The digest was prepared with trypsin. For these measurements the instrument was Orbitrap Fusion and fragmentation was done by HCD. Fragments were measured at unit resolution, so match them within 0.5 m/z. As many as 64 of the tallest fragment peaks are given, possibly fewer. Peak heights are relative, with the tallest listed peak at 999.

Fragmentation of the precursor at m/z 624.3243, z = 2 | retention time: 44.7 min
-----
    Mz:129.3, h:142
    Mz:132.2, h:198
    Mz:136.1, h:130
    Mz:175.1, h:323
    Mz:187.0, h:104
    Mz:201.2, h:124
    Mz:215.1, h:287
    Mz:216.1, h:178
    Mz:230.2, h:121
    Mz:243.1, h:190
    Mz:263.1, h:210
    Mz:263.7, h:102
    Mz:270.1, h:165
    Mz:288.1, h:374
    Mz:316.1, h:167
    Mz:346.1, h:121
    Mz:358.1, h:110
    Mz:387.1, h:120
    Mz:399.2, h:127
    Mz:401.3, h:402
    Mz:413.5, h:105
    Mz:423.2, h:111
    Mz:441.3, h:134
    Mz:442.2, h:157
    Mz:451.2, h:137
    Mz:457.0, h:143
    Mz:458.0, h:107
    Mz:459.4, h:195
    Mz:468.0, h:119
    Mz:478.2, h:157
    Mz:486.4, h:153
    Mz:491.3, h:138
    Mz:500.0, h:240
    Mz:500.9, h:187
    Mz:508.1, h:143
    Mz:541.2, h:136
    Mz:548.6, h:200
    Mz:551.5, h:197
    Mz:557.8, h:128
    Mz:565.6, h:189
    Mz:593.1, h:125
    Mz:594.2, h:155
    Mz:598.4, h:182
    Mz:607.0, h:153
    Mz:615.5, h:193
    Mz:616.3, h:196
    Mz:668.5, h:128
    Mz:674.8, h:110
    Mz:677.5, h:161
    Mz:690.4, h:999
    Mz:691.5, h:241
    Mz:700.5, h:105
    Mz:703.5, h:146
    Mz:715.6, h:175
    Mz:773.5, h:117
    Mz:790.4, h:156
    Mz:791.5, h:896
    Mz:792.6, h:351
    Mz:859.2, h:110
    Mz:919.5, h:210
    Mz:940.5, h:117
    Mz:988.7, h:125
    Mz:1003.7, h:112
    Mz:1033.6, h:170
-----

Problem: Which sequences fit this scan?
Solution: VDNQTGTMLLR [0.99]

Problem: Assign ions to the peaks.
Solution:
mz,ion
175.1,y1
187.0,a2
215.1,b2
270.1,y2-18
288.1,y2
401.3,y3
541.2,b5-17
690.4,y6
691.5,y6+i
791.5,y7
792.6,y7+i
919.5,y8
1033.6,y9